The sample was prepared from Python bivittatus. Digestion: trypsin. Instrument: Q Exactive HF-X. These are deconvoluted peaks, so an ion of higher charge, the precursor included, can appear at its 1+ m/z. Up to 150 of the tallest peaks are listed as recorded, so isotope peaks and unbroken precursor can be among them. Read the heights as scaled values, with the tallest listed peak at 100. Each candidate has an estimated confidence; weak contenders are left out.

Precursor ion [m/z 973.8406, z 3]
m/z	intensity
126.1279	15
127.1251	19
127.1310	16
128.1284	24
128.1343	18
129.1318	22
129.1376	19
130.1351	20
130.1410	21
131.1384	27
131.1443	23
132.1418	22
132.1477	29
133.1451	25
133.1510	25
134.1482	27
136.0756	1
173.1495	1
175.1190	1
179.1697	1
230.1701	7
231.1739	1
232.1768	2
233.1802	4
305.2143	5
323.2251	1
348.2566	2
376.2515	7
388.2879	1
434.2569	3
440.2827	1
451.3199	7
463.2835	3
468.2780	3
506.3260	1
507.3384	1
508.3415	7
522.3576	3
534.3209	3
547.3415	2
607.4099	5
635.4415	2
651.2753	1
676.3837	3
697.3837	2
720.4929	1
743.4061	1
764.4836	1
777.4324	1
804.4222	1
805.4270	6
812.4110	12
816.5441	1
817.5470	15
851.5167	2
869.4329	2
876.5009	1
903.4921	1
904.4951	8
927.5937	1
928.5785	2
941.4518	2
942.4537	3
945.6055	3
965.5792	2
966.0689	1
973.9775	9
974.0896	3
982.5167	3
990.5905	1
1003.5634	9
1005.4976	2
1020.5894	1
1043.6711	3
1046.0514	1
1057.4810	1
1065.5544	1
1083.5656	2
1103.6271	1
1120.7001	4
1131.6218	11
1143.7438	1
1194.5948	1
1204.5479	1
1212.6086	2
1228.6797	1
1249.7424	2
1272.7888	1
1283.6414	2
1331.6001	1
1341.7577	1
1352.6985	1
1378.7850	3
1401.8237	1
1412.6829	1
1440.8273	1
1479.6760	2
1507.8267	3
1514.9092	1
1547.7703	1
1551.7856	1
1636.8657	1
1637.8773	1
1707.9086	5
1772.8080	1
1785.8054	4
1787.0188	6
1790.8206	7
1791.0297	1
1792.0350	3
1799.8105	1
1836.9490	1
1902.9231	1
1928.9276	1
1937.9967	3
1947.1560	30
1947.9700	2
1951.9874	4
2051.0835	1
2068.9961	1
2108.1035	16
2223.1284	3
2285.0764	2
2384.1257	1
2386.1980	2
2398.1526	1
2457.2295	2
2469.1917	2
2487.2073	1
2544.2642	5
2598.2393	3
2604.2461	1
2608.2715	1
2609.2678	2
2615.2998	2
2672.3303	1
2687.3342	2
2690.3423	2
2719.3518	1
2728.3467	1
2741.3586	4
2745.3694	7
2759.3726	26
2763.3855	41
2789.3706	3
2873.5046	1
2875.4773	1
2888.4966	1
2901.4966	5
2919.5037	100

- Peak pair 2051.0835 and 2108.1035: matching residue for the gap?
  The gap amounts to 57.0200; the matching residue is glycine (G) at residue mass 57.0215.

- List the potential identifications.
  1. (+304.21)-ASAYN(+0.98)GLTEAEEEELRSELAK(+304.21): 99%

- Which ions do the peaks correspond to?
  reporter 126.1279 | reporter 127.1251 | reporter 127.1310 | reporter 128.1284 | reporter 128.1343 | reporter 129.1318 | reporter 129.1376 | reporter 130.1351 | reporter 130.1410 | reporter 131.1384 | reporter 131.1443 | reporter 132.1418 | reporter 132.1477 | reporter 133.1451 | reporter 133.1510 | reporter 134.1482 | Imm-Y 136.0756 | tag ion 305.2143 | a1 348.2566 | b1 376.2515 | y1 451.3199 | b2 463.2835 | a3 506.3260 | y2 522.3576 | b3 534.3209 | y3 635.4415 | b4 697.3837 | y4 764.4836 | b5 812.4110 | y5 851.5167 | b6 869.4329 | b7 982.5167 | y6-NH3 990.5905 | y16-NH3++ 1046.0514 | b8-H2O 1065.5544 | b8 1083.5656 | y7 1120.7001 | b9-H2O 1194.5948 | b9 1212.6086 | y8 1249.7424 | b10 1283.6414 | y9 1378.7850 | b11 1412.6829 | y10 1507.8267 | y11 1636.8657 | y11 M+1 1637.8773 | y12 1707.9086 | b14 1799.8105 | y13 1836.9490 | y14 1937.9967 | y15 2051.0835 | b16 2068.9961 | y16 2108.1035 | y17 2223.1284 | b18 2285.0764 | y18 2386.1980 | b19 2398.1526 | y19 2457.2295 | b20 2469.1917 | y20 2544.2642 | p 2919.5037

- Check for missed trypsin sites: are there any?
  1 altogether: after R16.